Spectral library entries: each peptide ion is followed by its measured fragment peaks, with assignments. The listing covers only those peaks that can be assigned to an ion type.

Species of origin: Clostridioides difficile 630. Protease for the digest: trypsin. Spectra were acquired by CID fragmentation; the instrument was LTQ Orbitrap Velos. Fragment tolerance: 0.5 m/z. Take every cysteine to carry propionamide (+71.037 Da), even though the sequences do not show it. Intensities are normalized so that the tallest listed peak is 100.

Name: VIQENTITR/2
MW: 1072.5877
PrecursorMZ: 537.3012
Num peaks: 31
175.13 3 y1
185.10 14 a2
213.10 18 b2
258.14 3 y2-H2O
276.16 14 y2
341.22 16 b3
389.25 9 y3
422.37 45 y7-H2O++
431.26 93 y7++
470.30 8 b4
471.49 2 b4 13C
487.68 16 y8++
490.34 9 y4
528.07 81 precursor-H2O++
584.38 4 b5
586.37 2 y5-H2O
587.37 2 y5-NH3
604.39 20 y5
605.41 2 y5 13C
685.37 4 b6
715.45 4 y6-H2O
733.40 50 y6
734.40 5 y6 13C
780.42 3 b7-H2O
798.50 5 b7
843.52 4 y7-H2O
844.46 10 y7-NH3
845.50 2 y7-NH3 13C
861.47 100 y7
862.48 12 y7 13C
899.51 3 b8
Assignment confidence: confident, 99%

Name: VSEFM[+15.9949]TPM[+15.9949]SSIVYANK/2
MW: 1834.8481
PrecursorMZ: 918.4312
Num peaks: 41
332.16 10 y3
495.22 47 y4
496.28 14 y4 13C
592.27 5 b5-H2O
594.37 23 y5
595.30 8 y5 13C
610.22 10 b5
693.26 25 b6-H2O
707.37 7 y6
711.24 15 b6
752.01 16 y13-H2O++
761.05 31 y13++
794.59 8 y7
825.63 8 y14++
869.13 7 y15++
881.47 9 y8
882.50 6 y8 13C
909.60 16 precursor-H2O++
1107.56 7 y10-H2O
1125.56 100 y10
1126.61 50 y10 13C
1224.59 8 b11-H2O
1225.64 8 b11-H2O 13C
1226.67 42 y11
1227.74 26 y11 13C
1242.57 11 b11
1243.58 5 b11 13C
1323.65 17 b12-H2O
1324.72 12 b12-H2O 13C
1341.61 33 b12
1342.65 17 b12 13C
1373.81 16 y12
1486.70 12 b13-H2O
1487.82 9 b13-H2O 13C
1504.72 15 b13
1505.79 11 b13 13C
1557.74 5 b14-H2O
1575.80 10 b14
1576.75 7 b14 13C
1689.82 4 b15
1690.85 4 b15 13C
Assignment confidence: confident, 99%

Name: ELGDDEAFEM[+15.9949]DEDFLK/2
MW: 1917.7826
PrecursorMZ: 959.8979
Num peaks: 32
407.28 4 y3
512.23 12 b5-H2O
522.32 9 y4
641.30 20 b6-H2O
651.46 8 y5
712.26 33 b7-H2O
730.41 8 b7
766.47 16 y6
838.98 16 y14++
849.47 5 a8
859.42 12 b8-H2O
877.40 10 b8
896.56 5 y7-NH3
913.44 39 y7
914.60 10 y7 13C
950.92 5 precursor-H2O++
1006.46 6 b9
1024.59 11 y8-H2O
1042.46 81 y8
1043.46 14 y8 13C
1153.60 11 b10
1189.58 100 y9
1190.61 25 y9 13C
1260.63 54 y10
1261.69 12 y10 13C
1268.63 5 b11
1389.78 16 y11
1504.73 7 y12
1505.67 4 y12 13C
1512.59 5 b13
1641.51 5 b14-H2O
1676.75 6 y14
Assignment confidence: confident, 99%

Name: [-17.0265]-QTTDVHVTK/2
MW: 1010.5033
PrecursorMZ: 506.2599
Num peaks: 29
248.13 16 y2
292.25 4 y5++
347.26 17 y3
349.75 7 y6++
400.27 15 y7++
411.13 12 b4-H2O
412.00 5 b4-H2O 13C
429.20 38 b4
430.20 6 b4 13C
466.35 5 y4-H2O
484.32 68 y4
485.32 11 y4 13C
496.99 100 precursor-H2O++
528.21 4 b5
583.36 31 y5
584.39 6 y5 13C
637.36 5 a6
665.28 26 b6
666.30 7 b6 13C
698.35 11 y6
699.47 3 y6 13C
746.45 3 b7-H2O
764.41 26 b7
765.39 9 b7 13C
782.44 19 y7-NH3
799.51 3 y7
847.42 5 b8-H2O
865.44 15 b8
866.40 7 b8 13C
Assignment confidence: confident, 99%